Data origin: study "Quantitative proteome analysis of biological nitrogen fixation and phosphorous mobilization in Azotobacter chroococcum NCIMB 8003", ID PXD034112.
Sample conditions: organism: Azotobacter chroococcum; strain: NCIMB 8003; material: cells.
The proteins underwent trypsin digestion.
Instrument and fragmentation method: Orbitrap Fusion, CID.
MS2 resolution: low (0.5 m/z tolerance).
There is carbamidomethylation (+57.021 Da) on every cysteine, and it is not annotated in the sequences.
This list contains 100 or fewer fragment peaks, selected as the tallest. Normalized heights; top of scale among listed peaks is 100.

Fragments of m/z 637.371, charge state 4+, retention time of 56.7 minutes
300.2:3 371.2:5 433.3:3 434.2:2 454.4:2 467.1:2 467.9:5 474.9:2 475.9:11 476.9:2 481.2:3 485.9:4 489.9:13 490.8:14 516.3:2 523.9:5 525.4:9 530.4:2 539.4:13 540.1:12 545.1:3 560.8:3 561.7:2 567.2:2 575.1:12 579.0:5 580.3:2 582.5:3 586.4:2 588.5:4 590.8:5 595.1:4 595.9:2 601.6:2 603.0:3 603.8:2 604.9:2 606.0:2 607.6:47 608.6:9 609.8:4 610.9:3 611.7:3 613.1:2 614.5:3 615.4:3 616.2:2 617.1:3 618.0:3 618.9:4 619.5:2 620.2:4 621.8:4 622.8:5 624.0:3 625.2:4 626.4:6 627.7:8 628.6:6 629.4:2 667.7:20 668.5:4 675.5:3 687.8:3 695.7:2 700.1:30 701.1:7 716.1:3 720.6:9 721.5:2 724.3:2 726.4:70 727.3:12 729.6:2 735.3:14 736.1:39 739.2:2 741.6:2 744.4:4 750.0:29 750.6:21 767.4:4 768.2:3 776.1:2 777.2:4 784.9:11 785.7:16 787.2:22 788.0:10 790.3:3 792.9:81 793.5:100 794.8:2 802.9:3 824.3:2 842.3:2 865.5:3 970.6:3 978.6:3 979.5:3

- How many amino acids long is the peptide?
  Peptide length = 25 residues.

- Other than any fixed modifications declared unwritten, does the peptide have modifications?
  No modification to report.

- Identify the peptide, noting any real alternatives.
  AVEAPLRQIVANAGGEPSVVVDKVK
Posterior probability: 99%
Next best: none found

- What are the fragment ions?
  300.2 -> b3+, 371.2 -> b4+, 489.9 -> b9++, 490.8 -> y15+++, 539.4 -> b10++, 575.1 -> b11++, 588.5 -> y5+, 607.6 -> y12++, 667.7 -> b13++, 700.1 -> y14++, 726.4 -> y21+++ or y15-H2O++, 735.3 -> y15++, 750.0 -> y22+++, 784.9 -> y16++, 792.9 -> y23+++, 865.5 -> b8+, 970.6 -> y9+, 978.6 -> b9+

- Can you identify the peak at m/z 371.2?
  m/z 371.2 represents b4+, namely the first 4 residues (AVEA), charge 1+.

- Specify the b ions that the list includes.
  b3, b4, b8, b9, b10, b11 and b13.

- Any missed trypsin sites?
  2, located after R7 and K23.

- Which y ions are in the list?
  y5, y9, y12, y14, y15, y16, y22 and y23.